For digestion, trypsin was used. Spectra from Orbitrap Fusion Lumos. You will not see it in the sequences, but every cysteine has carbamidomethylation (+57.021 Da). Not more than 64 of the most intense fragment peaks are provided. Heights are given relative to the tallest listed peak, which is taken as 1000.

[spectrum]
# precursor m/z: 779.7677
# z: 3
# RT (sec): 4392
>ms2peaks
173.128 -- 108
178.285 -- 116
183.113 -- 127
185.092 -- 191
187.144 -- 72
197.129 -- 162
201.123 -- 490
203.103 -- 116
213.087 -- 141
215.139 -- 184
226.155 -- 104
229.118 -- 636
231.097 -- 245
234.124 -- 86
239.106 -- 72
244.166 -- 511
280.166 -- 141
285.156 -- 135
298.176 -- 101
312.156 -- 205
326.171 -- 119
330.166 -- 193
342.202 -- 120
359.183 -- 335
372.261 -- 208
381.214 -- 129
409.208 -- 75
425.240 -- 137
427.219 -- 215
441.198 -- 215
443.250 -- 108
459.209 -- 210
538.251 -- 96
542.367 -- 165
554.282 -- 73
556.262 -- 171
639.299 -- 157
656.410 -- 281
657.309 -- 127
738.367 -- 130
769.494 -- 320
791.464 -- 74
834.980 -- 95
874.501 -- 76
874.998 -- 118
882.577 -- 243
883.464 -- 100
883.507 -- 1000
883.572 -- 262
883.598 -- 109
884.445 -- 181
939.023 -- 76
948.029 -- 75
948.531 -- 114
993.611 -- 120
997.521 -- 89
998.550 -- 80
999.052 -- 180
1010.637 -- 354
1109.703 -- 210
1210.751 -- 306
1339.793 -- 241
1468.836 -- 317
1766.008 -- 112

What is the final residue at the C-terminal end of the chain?
K, lysine.

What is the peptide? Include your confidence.
- IDITEPSIEETVQIINGLKPK - 99%

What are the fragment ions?
  185.092 int. PS
  187.144 int. IT-CO
  197.129 int. IT-H2O
  201.123 a2
  203.103 int. TE-CO
  213.087 int. TE-H2O
  215.139 int. IT
  226.155 y2-H2O
  229.118 b2
  231.097 int. TE
  244.166 y2
  280.166 int. PSI-H2O
  285.156 int. ING
  298.176 int. PSI
  312.156 int. DIT-H2O
  330.166 int. DIT
  342.202 b3
  372.261 y3
  425.240 b4-H2O
  427.219 int. EPSI
  443.250 b4
  459.209 int. DITE
  542.367 y5
  554.282 b5-H2O
  556.262 int. PSIEE
  656.410 y6
  657.309 int. PSIEET
  738.367 b7-H2O
  769.494 y7
  791.464 y14++
  834.980 y15++
  874.501 y16-H2O++
  874.998 y16-NH3++
  882.577 y8
  883.507 y16++
  883.572 y8 isotope
  939.023 y17-H2O++
  948.029 y17++
  948.531 y17++ isotope
  993.611 y9-NH3
  998.550 y18++
  999.052 y18++ isotope
  1010.637 y9
  1109.703 y10
  1210.751 y11
  1339.793 y12
  1468.836 y13
  1766.008 y16

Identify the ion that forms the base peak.
m/z 883.507: y16++, the last 16 residues (PSIEETVQIINGLKPK), charge 2+.

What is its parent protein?
ATP-dependent Clp protease ATP-binding subunit ClpA (clpA, P0ABI1), residues 344 to 364.